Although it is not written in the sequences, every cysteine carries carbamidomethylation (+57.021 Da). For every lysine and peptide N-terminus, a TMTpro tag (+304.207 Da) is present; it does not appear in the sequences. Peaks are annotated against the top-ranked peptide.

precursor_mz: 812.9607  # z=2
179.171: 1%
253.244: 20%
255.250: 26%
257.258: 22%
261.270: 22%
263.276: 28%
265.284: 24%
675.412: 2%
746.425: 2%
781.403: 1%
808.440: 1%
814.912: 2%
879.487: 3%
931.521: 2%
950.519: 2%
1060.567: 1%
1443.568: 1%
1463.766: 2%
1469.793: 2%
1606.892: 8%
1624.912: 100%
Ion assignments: 675.412 = b3, 746.425 = b4, 808.440 = y4, 879.487 = y5, 931.521 = b6, 950.519 = y6, 1060.567 = b7, 1624.912 = precursor
Call: ELQAANENK - probable
PTMs: only the fixed ones
Molecular formula: C57[13C]14H119N15[15N]4O23
Error: -0.5 ppm
Matched intensity: 42%
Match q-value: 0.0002
From protein: Switch-associated protein 70 (Swap70, G3I801)
Protein positions: 343-351
Taxon: Cricetulus griseus
Observed mass: 1623.907 Da
Order not shown by the fragments: E1-Q3, N8-K9

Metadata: Organism: Cricetulus griseus. Sample details: run type: fraction series; strain: CHO-K1 GS; material: cells; extract: tryptic peptides, high pH reversed-phase fraction; fraction: fraction 2. Proteolysis was carried out with trypsin. Spectrometer: timsTOF Pro.